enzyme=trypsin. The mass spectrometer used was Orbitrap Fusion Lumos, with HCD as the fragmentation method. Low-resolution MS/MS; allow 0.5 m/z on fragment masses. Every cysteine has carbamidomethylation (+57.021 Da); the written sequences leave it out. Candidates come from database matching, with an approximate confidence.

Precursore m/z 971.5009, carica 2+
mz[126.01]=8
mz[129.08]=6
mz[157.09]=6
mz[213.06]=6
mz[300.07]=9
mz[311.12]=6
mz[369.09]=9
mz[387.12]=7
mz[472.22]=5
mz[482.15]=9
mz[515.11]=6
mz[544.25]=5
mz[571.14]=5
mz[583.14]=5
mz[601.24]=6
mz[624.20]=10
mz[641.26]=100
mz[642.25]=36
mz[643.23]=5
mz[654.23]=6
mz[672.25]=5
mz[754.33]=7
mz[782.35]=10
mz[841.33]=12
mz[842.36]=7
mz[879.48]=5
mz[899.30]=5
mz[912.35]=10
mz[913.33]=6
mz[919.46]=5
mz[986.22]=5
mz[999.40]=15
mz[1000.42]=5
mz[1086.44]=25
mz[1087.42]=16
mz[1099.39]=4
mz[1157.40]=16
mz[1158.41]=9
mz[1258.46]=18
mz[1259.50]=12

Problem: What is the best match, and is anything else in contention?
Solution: AIPDSSITASSASIPPSNAR, probability 99%

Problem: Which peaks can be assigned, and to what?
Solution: a4 at 369.09, y5 at 544.25, b6 at 571.14, y6-NH3 at 624.20, y6 at 641.26, y6 M+1 at 642.25, y7 at 754.33, y8 at 841.33, y8 M+1 at 842.36, y18++ at 879.48, y9 at 912.35, y9 M+1 at 913.33, y10 at 999.40, y10 M+1 at 1000.42, y11 at 1086.44, y11 M+1 at 1087.42, y12 at 1157.40, y12 M+1 at 1158.41, y13 at 1258.46, y13 M+1 at 1259.50